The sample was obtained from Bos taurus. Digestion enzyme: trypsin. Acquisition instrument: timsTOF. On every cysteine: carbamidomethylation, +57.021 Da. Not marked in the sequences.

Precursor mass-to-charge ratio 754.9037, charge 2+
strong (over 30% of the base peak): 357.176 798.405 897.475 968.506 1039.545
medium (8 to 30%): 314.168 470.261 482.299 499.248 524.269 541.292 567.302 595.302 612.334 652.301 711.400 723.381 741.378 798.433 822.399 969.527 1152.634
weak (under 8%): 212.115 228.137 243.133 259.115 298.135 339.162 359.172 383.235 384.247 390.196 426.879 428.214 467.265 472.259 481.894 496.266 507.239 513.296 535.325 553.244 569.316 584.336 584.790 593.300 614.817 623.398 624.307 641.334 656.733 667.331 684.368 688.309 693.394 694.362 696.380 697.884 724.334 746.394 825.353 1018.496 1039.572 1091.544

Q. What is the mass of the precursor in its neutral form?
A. First m/z − 1.00728, then × 2: 1507.793 Da.

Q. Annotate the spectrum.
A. 798.41 [y8] | 357.18 [b3] | 897.48 [y9] | 1039.55 [y11] | 968.51 [y10] | 612.33 [b6] | 595.30 [b6-17] | 1152.63 [y12] | 741.38 [y7] | 541.29 [b5] | 470.26 [b4] | 711.40 [b7] | 524.27 [b5-17] | 314.17 [internal ELA] | 723.38 [y7-18] | 482.30 [y4] | 746.39 [p-17^2+] | 584.34 [a6] | 228.14 [b2] | 684.37 [y6] | 383.24 [y3] | 667.33 [y6-17] | 641.33 [y13^2+] | 243.13 [internal LE] | 339.16 [b3-18] | 694.36 [b7-17] | 697.88 [y14^2+] | 693.39 [b7-18]

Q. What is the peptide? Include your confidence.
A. NLELAAVGGSDVHVK (high, 99%)

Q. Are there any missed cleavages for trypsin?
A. None.

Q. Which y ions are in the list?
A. y3, y4, y6, y7, y8, y9, y10, y11, y12, y13 and y14.